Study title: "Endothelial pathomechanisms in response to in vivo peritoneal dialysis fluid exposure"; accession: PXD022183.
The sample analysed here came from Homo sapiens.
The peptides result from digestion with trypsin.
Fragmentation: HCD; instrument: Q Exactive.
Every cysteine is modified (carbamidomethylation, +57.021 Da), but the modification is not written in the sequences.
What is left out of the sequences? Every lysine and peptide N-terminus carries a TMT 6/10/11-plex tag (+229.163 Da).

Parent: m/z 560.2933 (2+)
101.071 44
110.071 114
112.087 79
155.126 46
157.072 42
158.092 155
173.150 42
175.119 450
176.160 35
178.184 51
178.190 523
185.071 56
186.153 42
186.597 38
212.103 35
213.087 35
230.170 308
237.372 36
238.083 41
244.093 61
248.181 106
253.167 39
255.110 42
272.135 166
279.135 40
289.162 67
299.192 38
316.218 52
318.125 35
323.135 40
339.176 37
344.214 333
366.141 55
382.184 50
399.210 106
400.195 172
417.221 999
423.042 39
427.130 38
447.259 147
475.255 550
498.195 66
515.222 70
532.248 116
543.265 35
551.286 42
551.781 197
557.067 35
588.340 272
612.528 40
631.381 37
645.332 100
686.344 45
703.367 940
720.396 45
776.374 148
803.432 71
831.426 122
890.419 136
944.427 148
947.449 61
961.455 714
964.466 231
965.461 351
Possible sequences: {"NMIDQNR": "99%"}
PTMs: only the fixed ones | Monoisotopic mass: 1118.5705 Da | Precursor mass error: +1.4 ppm | Precursor neutral mass: 1118.572 Da | Termini: one end was not made by the enzyme
Peak labels:
101.071 44 imm. Q
110.071 114 n/a
112.087 79 imm. R-NH3
155.126 46 n/a
157.072 42 n/a
158.092 155 y1-NH3
173.150 42 n/a
175.119 450 y1
176.160 35 n/a
178.184 51 n/a
178.190 523 n/a
185.071 56 n/a
186.153 42 n/a
186.597 38 n/a
212.103 35 n/a
213.087 35 n/a
230.170 308 tag ion
237.372 36 n/a
238.083 41 n/a
244.093 61 int. DQ
248.181 106 n/a
253.167 39 n/a
255.110 42 n/a
272.135 166 y2-NH3
279.135 40 n/a
289.162 67 y2
299.192 38 n/a
316.218 52 a1
318.125 35 n/a
323.135 40 n/a
339.176 37 n/a
344.214 333 b1
366.141 55 n/a
382.184 50 n/a
399.210 106 y3-H2O
400.195 172 y3-NH3
417.221 999 y3
423.042 39 n/a
427.130 38 n/a
447.259 147 a2
475.255 550 b2
498.195 66 n/a
515.222 70 y4-NH3
532.248 116 y4
543.265 35 n/a
551.286 42 precursor-H2O^2
551.781 197 precursor-NH3^2
557.067 35 n/a
588.340 272 b3
612.528 40 n/a
631.381 37 n/a
645.332 100 y5
686.344 45 b4-NH3
703.367 940 b4
720.396 45 n/a
776.374 148 y6
803.432 71 a5
831.426 122 b5
890.419 136 n/a
944.427 148 n/a
947.449 61 n/a
961.455 714 n/a
964.466 231 n/a
965.461 351 n/a